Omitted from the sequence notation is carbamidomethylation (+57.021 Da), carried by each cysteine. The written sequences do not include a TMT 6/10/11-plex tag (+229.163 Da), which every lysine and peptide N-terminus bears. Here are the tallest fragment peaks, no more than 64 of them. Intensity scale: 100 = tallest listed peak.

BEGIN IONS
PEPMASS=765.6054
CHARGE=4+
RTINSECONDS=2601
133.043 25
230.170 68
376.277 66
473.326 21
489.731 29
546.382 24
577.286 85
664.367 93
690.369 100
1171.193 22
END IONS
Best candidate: DTMICAGAAGASSCMGDSGGPLVCQK (about even, 60%) / something unlisted (about even, 40%)
Peaks accounted for:
690.369 b4
664.367 y3
577.286 b3
230.170 whole tag
376.277 y1
133.043 immonium C(cam)

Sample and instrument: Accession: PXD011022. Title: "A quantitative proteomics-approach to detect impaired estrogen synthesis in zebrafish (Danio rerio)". The sample was sourced from Danio rerio. The peptides come from proteins digested with trypsin. MS used: Q Exactive.